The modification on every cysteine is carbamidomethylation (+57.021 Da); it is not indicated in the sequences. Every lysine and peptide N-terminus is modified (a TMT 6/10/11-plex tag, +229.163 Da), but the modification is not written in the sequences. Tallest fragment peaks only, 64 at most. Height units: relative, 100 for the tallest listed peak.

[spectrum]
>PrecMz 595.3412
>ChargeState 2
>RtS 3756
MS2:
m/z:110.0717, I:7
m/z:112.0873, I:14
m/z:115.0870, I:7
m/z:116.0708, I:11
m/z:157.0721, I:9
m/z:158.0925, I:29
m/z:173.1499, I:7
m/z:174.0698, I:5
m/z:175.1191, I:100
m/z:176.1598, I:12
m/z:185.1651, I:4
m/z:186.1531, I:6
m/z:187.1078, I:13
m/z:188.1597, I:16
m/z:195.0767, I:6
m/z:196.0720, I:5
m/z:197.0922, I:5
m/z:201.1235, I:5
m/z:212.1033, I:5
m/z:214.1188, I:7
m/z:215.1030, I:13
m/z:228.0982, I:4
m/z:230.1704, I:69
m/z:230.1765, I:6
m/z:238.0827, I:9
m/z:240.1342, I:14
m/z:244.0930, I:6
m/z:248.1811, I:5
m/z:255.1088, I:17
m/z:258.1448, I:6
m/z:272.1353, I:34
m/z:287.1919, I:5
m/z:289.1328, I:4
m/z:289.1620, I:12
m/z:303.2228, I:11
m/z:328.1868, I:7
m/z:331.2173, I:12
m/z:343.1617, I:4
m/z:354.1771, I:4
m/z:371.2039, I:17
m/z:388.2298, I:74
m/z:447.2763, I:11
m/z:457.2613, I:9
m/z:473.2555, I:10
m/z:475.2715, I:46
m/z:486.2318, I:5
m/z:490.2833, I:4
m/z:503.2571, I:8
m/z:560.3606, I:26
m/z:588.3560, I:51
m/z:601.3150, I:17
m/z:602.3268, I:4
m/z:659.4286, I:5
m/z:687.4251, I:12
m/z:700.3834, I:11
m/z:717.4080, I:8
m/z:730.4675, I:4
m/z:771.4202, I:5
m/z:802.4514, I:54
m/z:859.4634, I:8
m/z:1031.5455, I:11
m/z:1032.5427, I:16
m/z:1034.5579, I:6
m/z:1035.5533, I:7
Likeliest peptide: TGSLVDVNR
Probability correct: 98%
Other candidates: none
PTMs: only the fixed ones | Mass error: +1.1 ppm | Explained intensity: 71% | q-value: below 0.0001 | Order taken from the database: G2-S3
Peak identities: 175.12 -> y1, 289.16 -> y2, 388.23 -> y3, 503.26 -> y4, 602.33 -> y5, 859.46 -> y8, 331.22 -> b1, 475.27 -> b3, 588.36 -> b4, 687.43 -> b5, 802.45 -> b6, 158.09 -> y1-NH3, 272.14 -> y2-NH3, 371.20 -> y3-NH3, 486.23 -> y4-NH3, 457.26 -> b3-H2O, 303.22 -> a1, 447.28 -> a3, 560.36 -> a4, 659.43 -> a5, 187.11 -> int. VD-CO, 201.12 -> int. SL, 214.12 -> int. VN, 215.10 -> int. VD, 240.13 -> int. GSL-H2O, 258.14 -> int. GSL, 328.19 -> int. LVD, 112.09 -> Imm-R-NH3, 230.17 -> tag ion

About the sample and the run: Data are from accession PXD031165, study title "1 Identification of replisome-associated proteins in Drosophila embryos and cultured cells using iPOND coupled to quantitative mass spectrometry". Source organism: Drosophila melanogaster. Sample details: material: whole embryos; time: 3-5 h after egg laying (post-MZT); extract: iPOND streptavidin pull-down of EdU-labelled nascent chromatin; multiplexed conditions: EdU pulse and thymidine chase replicates. Peptides were generated by digestion with trypsin. Fragmentation = HCD.